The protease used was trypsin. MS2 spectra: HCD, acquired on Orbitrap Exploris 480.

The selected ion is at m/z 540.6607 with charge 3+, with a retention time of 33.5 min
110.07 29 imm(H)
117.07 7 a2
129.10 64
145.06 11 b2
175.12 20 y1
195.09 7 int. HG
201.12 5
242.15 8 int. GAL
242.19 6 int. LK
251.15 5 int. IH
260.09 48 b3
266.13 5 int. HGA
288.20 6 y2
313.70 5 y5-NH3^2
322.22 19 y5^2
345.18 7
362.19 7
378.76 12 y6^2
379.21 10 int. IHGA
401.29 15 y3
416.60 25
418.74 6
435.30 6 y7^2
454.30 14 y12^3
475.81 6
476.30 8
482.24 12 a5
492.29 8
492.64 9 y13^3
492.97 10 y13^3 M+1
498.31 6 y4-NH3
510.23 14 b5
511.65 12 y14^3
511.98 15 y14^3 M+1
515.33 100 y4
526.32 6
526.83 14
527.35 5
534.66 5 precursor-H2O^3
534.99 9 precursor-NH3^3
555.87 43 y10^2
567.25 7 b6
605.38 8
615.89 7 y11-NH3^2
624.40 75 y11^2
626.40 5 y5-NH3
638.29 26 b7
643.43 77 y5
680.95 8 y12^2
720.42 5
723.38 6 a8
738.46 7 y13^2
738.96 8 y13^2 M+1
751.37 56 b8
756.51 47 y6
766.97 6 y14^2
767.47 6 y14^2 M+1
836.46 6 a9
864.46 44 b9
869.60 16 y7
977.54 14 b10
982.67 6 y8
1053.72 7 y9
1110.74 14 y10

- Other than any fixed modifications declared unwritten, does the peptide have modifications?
  No, nothing to report.

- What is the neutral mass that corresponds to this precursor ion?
  Using (m/z − 1.00728) × 3, the mass is 1618.960 Da.

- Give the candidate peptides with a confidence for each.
  SGDIHGALLLKNLLR (prob. 99%)